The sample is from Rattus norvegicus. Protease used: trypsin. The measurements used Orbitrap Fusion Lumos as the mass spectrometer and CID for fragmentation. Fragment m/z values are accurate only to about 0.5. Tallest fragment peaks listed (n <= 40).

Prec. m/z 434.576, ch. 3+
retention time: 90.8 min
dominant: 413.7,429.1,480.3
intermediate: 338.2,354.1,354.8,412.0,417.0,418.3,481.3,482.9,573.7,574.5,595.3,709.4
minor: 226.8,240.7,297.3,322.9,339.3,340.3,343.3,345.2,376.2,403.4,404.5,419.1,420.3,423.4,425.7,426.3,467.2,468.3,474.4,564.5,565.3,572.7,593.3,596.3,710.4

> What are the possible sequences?
[TMT6plex]-LHLNQEYR (99%)

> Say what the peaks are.
y(7)(2+) or b(2) 480.3
b(6)(2+) 482.9
y(2) 338.2
y(5) 709.4
y(4) 595.3
y(6)(2+) 412.0
b(4)(2+) 354.1
b(5)(2+) 418.3
y(5) 13C 710.4
b(3)(2+) 297.3
y(3) 467.2
y(4) 13C 596.3
b(2)(2+) 240.7
a(3) 565.3
b(3) 593.3
b(7)(2+) 564.5
b(4)-H2O(2+) 345.2
b(1) 343.3

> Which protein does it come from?
2-oxo-4-hydroxy-4-carboxy-5-ureidoimidazoline decarboxylase (Urad, M0RCU5), residues 105 to 112.

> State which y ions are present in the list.
y2, y3, y4, y5 and y6.

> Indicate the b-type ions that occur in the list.
b1, b2, b3, b4, b5, b6 and b7.